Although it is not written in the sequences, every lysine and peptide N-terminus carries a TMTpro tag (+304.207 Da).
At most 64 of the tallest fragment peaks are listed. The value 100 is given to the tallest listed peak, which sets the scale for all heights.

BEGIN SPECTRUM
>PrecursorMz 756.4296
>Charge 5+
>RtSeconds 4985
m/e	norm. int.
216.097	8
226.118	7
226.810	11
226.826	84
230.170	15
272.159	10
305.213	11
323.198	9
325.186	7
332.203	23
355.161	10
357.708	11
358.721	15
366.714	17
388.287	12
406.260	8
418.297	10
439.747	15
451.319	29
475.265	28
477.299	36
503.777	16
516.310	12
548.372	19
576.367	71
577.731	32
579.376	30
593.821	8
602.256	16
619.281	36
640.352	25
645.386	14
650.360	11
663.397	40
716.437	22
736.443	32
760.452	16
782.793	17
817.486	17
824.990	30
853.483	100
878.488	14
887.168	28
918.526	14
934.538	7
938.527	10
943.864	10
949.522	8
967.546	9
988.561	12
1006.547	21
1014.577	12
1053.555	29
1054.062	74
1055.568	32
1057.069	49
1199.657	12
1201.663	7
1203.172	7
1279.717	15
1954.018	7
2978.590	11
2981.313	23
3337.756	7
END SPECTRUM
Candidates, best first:
1) TAVSSQAGLTPDAGNIKGEILDITTHQK | 0.99
Modifications: only the fixed ones; Chemical formula: C146[13C]21H280N38[15N]6O53; Monoisotopic mass: 3777.1094 Da; Matched intensity: 42%; Cleavages seen: 16 of 27; From protein: TIGR03545 family protein (Bd2946, Q6MJ40); Protein's organism: Bdellovibrio bacteriovorus; Observed mass: 3777.112 Da; Order not shown by the fragments: S5-Q6, P11-D12, A13-D22
Interpreted peaks: y1 at 451.319 | y2 at 579.376 | y3 at 716.437 | y3^2 at 358.721 | y4 at 817.486 | y5 at 918.526 | y6^2 at 516.310 | y16^3 at 782.793 | y18^2 at 1279.717 | y18^3 at 853.483 | y19^3 at 887.168 | y21^3 at 943.864 | y22^3 at 967.546 | b1 at 406.260 | b2 at 477.299 | b3 at 576.367 | b4 at 663.397 | b6 at 878.488 | b7 at 949.522 | b8 at 1006.547 | b4-18 at 645.386 | a3 at 548.372 | SQ internal at 216.097 | GLT internal at 272.159 | tag ion at 305.213

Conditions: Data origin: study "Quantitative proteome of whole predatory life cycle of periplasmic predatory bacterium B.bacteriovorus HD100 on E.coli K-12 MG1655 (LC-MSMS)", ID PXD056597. organism=Bdellovibrio bacteriovorus HD100. Recorded for this sample: strain: HD100 and K-12 MG1655; material: cell pellet; genotype: wild type; medium: Ca/HEPES buffer. The protease here was trypsin. MS/MS acquired on Orbitrap Fusion Lumos.